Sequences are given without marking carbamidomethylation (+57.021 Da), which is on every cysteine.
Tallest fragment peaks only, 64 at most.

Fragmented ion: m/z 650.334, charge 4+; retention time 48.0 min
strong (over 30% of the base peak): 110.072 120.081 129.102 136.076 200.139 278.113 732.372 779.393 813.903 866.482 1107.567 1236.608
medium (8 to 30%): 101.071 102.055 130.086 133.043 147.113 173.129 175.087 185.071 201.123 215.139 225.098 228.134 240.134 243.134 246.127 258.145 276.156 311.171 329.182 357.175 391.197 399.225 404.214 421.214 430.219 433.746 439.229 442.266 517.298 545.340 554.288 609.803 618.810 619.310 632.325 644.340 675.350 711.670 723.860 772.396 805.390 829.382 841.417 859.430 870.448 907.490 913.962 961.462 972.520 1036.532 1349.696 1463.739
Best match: AKELW[+15.9949]QSIYNLEAEKFDLQEK (prob. 0.90)
Modifications: oxidation on W5
Theoretical neutral mass: 2597.3013 Da
Bonds covered: 19 of 20
Order not fixed by the main ion series: A1-K2
Identified fragments: imm Q 101.071 | imm E 102.055 | imm F 120.081 | y1-H2O 129.102 | y1-NH3 130.086 | imm Y 136.076 | y1 147.113 | int. SI-CO 173.129 | b2 200.139 | int. SI 201.123 | int. EL-CO 215.139 | int. NL 228.134 | int. EL 243.134 | y2-H2O 258.145 | y2 276.156 | int. YN 278.113 | b3-H2O 311.171 | b3 329.182 | int. NLE 357.175 | int. IYN 391.197 | y3 404.214 | b7-H2O²⁺ 421.214 | b7²⁺ 430.219 | b4 442.266 | y4 517.298 | y9²⁺ 554.288 | y10-H2O²⁺ 609.803 | y10²⁺ 618.810 | y10²⁺ iso1 619.310 | y5 632.325 | b5 644.340 | y11²⁺ 675.350 | y12-NH3²⁺ 723.860 | y12²⁺ 732.372 | b6 772.396 | y6 779.393 | y13-NH3²⁺ 805.390 | y13²⁺ 813.903 | b7-H2O 841.417 | b7 859.430 | y14²⁺ 870.448 | y7 907.490 | y15²⁺ 913.962 | b8 972.520 | y8 1036.532 | y9 1107.567 | y10 1236.608 | y11 1349.696 | y12 1463.739

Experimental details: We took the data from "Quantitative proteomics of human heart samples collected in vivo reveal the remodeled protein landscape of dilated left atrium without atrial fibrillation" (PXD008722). The sample material stems from Homo sapiens. Recorded for this sample: material: right atrium biopsy; clinical group: mitral valve regurgitation; fraction: 5. The proteins underwent trypsin digestion. Run on Q Exactive, fragmented with HCD.